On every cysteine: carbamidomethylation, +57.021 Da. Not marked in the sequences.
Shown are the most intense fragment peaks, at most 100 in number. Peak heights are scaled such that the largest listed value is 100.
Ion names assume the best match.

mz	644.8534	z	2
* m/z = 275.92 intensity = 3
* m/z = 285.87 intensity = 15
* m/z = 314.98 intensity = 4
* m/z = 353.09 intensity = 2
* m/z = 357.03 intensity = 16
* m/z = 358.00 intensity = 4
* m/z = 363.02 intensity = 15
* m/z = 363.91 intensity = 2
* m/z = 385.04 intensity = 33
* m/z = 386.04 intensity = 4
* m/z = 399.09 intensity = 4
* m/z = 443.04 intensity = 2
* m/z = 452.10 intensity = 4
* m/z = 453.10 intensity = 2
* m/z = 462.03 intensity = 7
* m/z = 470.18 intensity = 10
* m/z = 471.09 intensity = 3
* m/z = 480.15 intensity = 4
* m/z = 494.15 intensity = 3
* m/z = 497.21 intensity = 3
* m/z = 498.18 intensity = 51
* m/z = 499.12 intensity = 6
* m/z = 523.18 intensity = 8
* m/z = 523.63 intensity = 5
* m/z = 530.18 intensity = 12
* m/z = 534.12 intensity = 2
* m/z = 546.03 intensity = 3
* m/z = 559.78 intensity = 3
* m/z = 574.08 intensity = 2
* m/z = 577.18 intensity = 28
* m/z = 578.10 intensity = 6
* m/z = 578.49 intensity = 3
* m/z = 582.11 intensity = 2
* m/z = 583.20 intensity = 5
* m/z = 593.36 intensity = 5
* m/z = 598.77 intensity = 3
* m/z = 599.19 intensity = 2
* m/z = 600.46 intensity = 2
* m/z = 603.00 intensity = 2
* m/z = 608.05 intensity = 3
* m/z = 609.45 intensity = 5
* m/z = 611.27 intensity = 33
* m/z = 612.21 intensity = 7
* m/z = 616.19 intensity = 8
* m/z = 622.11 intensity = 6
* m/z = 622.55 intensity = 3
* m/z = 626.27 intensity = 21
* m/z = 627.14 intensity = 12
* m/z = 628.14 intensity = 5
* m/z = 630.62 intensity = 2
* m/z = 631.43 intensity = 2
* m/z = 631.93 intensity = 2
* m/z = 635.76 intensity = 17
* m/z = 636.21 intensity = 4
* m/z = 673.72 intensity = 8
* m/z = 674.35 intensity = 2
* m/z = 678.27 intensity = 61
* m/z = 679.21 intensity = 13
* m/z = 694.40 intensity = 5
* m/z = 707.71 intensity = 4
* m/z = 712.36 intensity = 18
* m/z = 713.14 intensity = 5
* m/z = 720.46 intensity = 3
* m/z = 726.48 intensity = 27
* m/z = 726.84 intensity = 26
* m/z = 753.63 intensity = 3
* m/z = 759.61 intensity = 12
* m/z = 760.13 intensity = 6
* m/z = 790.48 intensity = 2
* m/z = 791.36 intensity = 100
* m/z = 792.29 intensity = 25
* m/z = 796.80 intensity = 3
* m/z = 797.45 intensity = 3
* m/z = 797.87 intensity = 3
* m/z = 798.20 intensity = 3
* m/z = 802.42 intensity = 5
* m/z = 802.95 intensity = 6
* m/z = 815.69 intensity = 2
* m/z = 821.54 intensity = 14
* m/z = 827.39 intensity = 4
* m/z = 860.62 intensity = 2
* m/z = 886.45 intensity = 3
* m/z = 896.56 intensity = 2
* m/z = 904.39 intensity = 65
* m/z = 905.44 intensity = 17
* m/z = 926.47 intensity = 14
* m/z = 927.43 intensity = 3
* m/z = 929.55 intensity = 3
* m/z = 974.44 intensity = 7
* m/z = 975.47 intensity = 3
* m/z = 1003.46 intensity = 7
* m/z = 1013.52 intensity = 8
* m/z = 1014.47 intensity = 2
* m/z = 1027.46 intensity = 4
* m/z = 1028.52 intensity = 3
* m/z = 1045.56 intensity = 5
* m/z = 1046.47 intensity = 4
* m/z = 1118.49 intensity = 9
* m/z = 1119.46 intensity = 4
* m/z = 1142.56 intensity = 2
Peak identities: a4+ = 357.03; y3+ = 363.02; y3+ isotope = 363.91; b4+ = 385.04; b4+ isotope = 386.04; a5+ = 470.18; b5-H2O+ = 480.15; b5+ = 498.18; b5+ isotope = 499.12; y5+ = 577.18; y5+ isotope = 578.10; b6-H2O+ = 593.36; b6+ = 611.27; b6+ isotope = 612.21; p-H2O++ = 635.76; y6+ = 678.27; y6+ isotope = 679.21; b7-H2O+ = 694.40; b7+ = 712.36; y7+ = 791.36; y7+ isotope = 792.29; b8+ = 827.39; y8-H2O+ = 886.45; y8+ = 904.39; y8+ isotope = 905.44; b9+ = 926.47; b9+ isotope = 927.43; y9+ = 1003.46; b10+ = 1013.52; b10+ isotope = 1014.47; y10+ = 1118.49; y10+ isotope = 1119.46; b11+ = 1142.56
Best candidate: GLDVIITDVSEK
Probability correct: 0.99
Mass error: +0.0 ppm
Bonds covered: 10 of 11
Precursor neutral mass: 1287.692 Da

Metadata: The sample comes from Rhizobium cf. leguminosarum. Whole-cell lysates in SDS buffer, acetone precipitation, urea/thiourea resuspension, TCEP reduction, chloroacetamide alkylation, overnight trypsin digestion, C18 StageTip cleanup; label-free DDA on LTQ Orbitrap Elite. Sample details: material: whole cell lysate; treatment: sulfoquinovose. The proteins had been digested by trypsin. Instrument and fragmentation method: LTQ Orbitrap Elite, CID. Expect fragment mass errors of up to 0.5 m/z.